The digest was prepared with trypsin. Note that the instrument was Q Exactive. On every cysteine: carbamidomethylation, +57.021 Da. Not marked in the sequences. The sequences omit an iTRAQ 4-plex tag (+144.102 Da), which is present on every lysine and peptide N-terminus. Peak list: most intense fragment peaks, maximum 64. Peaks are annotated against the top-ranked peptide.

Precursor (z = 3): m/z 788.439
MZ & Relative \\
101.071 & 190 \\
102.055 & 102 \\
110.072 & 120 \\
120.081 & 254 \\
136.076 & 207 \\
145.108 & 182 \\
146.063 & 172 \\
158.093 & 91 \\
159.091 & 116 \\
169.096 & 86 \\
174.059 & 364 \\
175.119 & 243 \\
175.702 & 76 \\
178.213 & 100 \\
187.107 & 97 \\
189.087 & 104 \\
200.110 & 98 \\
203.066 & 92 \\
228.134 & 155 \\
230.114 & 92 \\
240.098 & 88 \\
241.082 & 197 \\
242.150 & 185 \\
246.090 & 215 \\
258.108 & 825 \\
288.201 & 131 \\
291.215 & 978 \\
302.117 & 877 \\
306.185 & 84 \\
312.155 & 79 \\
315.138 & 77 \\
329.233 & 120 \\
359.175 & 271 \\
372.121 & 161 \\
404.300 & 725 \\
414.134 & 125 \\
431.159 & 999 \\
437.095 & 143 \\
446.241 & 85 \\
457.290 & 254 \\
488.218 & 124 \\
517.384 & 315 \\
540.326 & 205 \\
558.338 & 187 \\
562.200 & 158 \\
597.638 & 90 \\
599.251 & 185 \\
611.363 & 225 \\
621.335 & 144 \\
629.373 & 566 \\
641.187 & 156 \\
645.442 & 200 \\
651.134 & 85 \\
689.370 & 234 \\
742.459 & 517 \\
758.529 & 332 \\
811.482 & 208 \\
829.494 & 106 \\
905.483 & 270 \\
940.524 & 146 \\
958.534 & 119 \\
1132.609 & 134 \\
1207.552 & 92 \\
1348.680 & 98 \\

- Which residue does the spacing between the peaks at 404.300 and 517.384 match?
  A gap of 113.084 fits leucine or isoleucine (L/I), residue mass 113.084.

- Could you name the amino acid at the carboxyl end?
  Lysine, i.e. K.

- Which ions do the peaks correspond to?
  291.215 (y1) | 404.300 (y2) | 517.384 (y3) | 645.442 (y4) | 758.529 (y5) | 329.233 (b2) | 457.290 (b3) | 558.338 (b4) | 629.373 (b5) | 742.459 (b6) | 829.494 (b7) | 958.534 (b8) | 540.326 (b4-H2O) | 611.363 (b5-H2O) | 811.482 (b7-H2O) | 940.524 (b8-H2O) | 101.071 (Imm-Q) | 102.055 (Imm-E) | 145.108 (tag ion)

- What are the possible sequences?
  ALQTALSESGDSSDVLQILK (prob. 90%)